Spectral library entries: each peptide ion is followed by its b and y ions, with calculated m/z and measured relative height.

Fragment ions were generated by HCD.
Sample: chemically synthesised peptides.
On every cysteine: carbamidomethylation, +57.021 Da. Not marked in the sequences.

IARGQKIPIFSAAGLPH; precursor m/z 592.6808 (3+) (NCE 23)
1009.547  28 (y10)
977.625  1 (b9)
912.494  4 (y9)
810.983  4 (b16^2+)
799.410  32 (y8)
767.489  46 (b7)
762.456  32 (b15^2+)
705.914  19 (b14^2+)
677.404  8 (b13^2+)
654.405  20 (b6)
652.341  24 (y7)
641.885  12 (b12^2+)
606.367  11 (b11^2+)
565.309  13 (y6)
562.851  30 (b10^2+)
561.819  13 (y11^2+)
526.310  5 (b5)
505.277  100 (y10^2+)
494.272  17 (y5)
489.316  50 (b9^2+)
432.774  19 (b8^2+)
423.235  14 (y4)
400.208  3 (y8^2+)
384.248  98 (b7^2+)
366.214  2 (y3)
341.230  2 (b3)
327.706  14 (b6^2+)
253.130  72 (y2)
156.077  18 (y1)

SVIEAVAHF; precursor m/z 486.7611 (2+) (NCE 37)
807.436  11 (b8)
786.414  17 (y7)
673.330  29 (y6)
544.288  35 (y5)
473.251  13 (y4)
374.182  42 (y3)
303.145  100 (y2)
300.192  5 (b3)
187.108  49 (b2)
166.086  16 (y1)

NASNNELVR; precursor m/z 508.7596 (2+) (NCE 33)
902.469  7 (y8)
831.432  100 (y7)
744.400  28 (y6)
630.357  17 (y5)
516.314  10 (y4)
416.220  8 (y7^2+)
387.271  11 (y3)
274.187  10 (y2)
186.087  22 (b2)
175.119  38 (y1)

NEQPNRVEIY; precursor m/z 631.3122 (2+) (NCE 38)
1080.543  1 (b9)
1018.532  12 (y8)
967.459  35 (b8)
890.473  100 (y7)
838.417  5 (b7)
793.420  6 (y6)
739.348  9 (b6)
679.377  6 (y5)
372.151  14 (b3)
370.178  2 (b6^2+)
295.165  7 (y2)
244.093  28 (b2)
182.081  21 (y1)

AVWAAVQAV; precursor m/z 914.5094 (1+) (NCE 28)
797.430  22 (b8)
744.404  2 (y7)
726.393  14 (b7)
598.335  44 (b6)
558.325  2 (y6)
499.266  100 (b5)
487.287  1 (y5)
428.229  57 (b4)
416.250  4 (y4)
357.192  27 (b3)
317.182  7 (y3)
171.113  3 (b2)
118.086  2 (y1)

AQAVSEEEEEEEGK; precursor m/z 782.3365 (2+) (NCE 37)
1364.570  8 (y12)
1293.533  8 (y11)
1194.464  28 (y10)
1107.432  6 (y9)
978.390  10 (y8)
849.347  9 (y7)
720.305  11 (y6)
591.262  14 (y5)
462.219  15 (y4)
370.208  2 (b4)
333.177  11 (y3)
271.140  73 (b3)
204.134  14 (y2)
200.103  100 (b2)
147.113  3 (y1)

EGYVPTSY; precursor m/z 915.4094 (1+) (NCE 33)
566.282  5 (y5)
467.214  100 (y4)
449.203  14 (b4)
370.161  13 (y3)
350.135  44 (b3)
269.113  25 (y2)
187.071  13 (b2)
182.081  7 (y1)

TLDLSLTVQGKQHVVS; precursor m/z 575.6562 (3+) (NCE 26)
1082.595  3 (y10)
981.548  3 (y9)
882.479  5 (y8)
812.457  5 (y15^2+)
760.925  3 (b14^2+)
755.915  100 (y14^2+)
754.421  6 (y7)
711.391  3 (b13^2+)
698.401  15 (y13^2+)
697.399  2 (y6)
642.862  2 (b12^2+)
641.859  21 (y12^2+)
598.343  6 (y11^2+)
569.304  2 (y5)
541.801  6 (y10^2+)
530.282  4 (b5)
491.277  2 (y9^2+)
443.250  2 (b4)
441.743  1 (y8^2+)
441.246  2 (y4)
330.166  20 (b3)
221.126  1 (y4^2+)
215.139  37 (b2)
205.118  4 (y2)
106.050  2 (y1)

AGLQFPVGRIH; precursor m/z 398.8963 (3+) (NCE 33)
953.532  2 (y8)
825.473  16 (y7)
678.405  100 (y6)
581.352  36 (y5)
517.277  2 (b5)
482.283  44 (y4)
425.262  1 (y3)
413.240  5 (y7^2+)
370.208  2 (b4)
339.706  42 (y6^2+)
269.161  3 (y2)
242.150  16 (b3)
156.077  16 (y1)
129.066  8 (b2)

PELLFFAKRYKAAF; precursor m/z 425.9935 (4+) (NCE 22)
681.390  8 (y11^2+)
624.848  33 (y10^2+)
600.339  17 (b5)
551.824  67 (b9^2+)
551.314  100 (y9^2+)
535.305  8 (y13^3+)
512.629  50 (b13^3+)
492.290  17 (y12^3+)
477.780  58 (y8^2+)
453.271  42 (b4)
442.261  8 (y7^2+)
416.901  17 (y10^3+)
368.218  8 (b9^3+)
367.878  17 (y9^3+)
340.187  33 (b3)
227.103  17 (b2)
166.086  33 (y1)

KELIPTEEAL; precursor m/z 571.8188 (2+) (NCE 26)
1011.536  30 (b9)
940.499  42 (b8)
811.456  19 (b7)
772.409  3 (y7)
682.413  6 (b6)
659.325  82 (y6)
581.366  2 (b5)
562.272  2 (y5)
506.271  9 (b9^2+)
484.313  100 (b4)
470.753  11 (b8^2+)
461.224  2 (y4)
406.232  3 (b7^2+)
371.229  12 (b3)
332.182  3 (y3)
258.145  15 (b2)
203.139  25 (y2)
132.102  28 (y1)

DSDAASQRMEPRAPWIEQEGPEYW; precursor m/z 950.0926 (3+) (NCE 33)
1323.606  12 (y22^2+)
1322.590  3 (b23^2+)
1241.059  45 (b22^2+)
1230.574  3 (y20^2+)
1195.055  3 (y19^2+)
1151.539  3 (y18^2+)
1128.011  41 (b20^2+)
1099.500  37 (b19^2+)
1091.442  33 (b10)
1034.979  23 (b18^2+)
970.950  37 (b17^2+)
908.378  3 (y7)
906.428  24 (b16^2+)
849.886  19 (b15^2+)
831.359  5 (b8)
780.320  1 (y6)
756.847  1 (b14^2+)
708.320  8 (b13^2+)
672.802  12 (b12^2+)
651.277  11 (y5)
594.256  17 (y4)
460.167  4 (b5)
389.130  11 (b4)
368.160  100 (y2)
318.093  16 (b3)
205.097  100 (y1)
203.066  5 (b2)

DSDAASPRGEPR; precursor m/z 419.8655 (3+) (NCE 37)
571.781  3 (y11^2+)
528.265  20 (y10^2+)
470.752  36 (y9^2+)
458.236  7 (y4)
435.233  19 (y8^2+)
399.714  12 (y7^2+)
356.198  6 (y6^2+)
318.093  3 (b3)
272.172  100 (y2)
203.066  13 (b2)
175.119  20 (y1)